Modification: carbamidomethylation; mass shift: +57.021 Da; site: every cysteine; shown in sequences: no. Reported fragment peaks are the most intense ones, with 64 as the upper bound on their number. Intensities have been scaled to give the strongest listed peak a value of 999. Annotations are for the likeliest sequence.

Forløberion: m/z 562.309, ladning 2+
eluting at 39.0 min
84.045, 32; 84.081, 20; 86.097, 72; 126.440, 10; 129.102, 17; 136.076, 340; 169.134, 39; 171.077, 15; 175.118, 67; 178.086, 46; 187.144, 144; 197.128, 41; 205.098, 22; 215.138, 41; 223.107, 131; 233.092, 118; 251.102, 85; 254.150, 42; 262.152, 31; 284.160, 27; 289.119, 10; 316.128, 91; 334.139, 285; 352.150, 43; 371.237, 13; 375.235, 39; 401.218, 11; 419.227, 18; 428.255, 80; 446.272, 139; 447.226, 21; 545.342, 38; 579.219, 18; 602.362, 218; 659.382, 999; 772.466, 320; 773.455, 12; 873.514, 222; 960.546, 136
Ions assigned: y1 +R at 175.12, y2 +S at 262.15, y3 +L at 375.24, y4 +A at 446.27, y5 +V at 545.34, y6 +G at 602.36, y7 +G at 659.38, y8 +L at 772.47, y9 +T at 873.51, y10 +S at 960.55, b2 +YS at 251.10, b3 +T at 352.15, b2-H2O at 233.09, b3-H2O at 334.14, b4-H2O at 447.23, a2 at 223.11, internal-TL-CO at 187.14, internal-TL-H2O at 197.13, internal-TL at 215.14, imm L/I at 86.10, imm Y at 136.08
Ranked matches:
  YSTLGGVALSR - very strong
Monoisotopic mass: 1122.6033 Da | Explained intensity: 87% | Bond coverage: 10 of 10 | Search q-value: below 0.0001 | From protein: Purine nucleoside permease (SMACR_03568, A0A8S9A639) | Neutral mass: 1122.603 Da | Residues whose order the peaks leave open: none

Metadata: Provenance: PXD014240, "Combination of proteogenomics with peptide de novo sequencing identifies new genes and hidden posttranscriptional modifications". The sample was taken from Sordaria macrospora. Conditions of this sample: strain: R19027 (wild type); genotype: wild type; genome: PRJNA391581; material: mycelium; time: 7 days; medium: BMM liquid medium; method: trypsin digestion, pH 8. Proteolysis was carried out with trypsin.